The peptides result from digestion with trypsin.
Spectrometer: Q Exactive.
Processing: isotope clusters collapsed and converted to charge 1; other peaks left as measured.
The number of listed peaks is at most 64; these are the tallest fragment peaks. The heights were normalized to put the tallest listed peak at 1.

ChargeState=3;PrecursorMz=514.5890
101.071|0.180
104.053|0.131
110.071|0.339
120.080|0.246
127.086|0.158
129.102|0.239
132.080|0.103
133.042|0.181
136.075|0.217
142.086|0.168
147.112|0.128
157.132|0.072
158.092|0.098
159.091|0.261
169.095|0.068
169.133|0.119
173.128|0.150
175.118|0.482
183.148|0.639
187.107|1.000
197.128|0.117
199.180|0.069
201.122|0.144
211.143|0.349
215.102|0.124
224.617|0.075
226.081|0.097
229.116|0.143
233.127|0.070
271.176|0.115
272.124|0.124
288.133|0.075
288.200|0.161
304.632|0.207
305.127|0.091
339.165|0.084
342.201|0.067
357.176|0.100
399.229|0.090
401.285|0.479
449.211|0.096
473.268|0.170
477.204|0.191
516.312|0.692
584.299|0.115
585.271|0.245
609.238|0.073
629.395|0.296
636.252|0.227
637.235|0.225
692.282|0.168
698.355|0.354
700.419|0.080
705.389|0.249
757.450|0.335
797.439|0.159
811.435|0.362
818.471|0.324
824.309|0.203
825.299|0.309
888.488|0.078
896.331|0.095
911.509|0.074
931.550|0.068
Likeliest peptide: QDLHC(cam)MGALDILR
ID confidence: 99%
Modifications: carbamidomethylation on C5
Intensity explained: 42%
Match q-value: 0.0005
Order not shown by the fragments: Q1-L3, H4-C5, G7-A8
Ions assigned: 516.31: y(4)+ | 175.12: y(1)+ | 401.29: y(3)+ | 110.07: imm H | 757.45: y(7)+ | 825.30: b(7)-NH3+ | 629.40: y(5)+ | 636.25: b(5)-H2O+ | 637.24: b(5)-NH3+ | 824.31: b(7)-H2O+ | 477.20: b(4)-NH3+ | 133.04: imm C(cam) | 101.07: a(1)+ | 288.20: y(2)+ | 201.12: DL-CO internal | 229.12: DL internal | 104.05: imm M | 271.18: y(2)-NH3+ | 357.18: b(3)+ | 158.09: y(1)-NH3+ | 226.08: b(2)-H2O+ | 896.33: b(8)-NH3+ | 339.17: b(3)-H2O+ | 888.49: y(8)+ | 342.20: LDI internal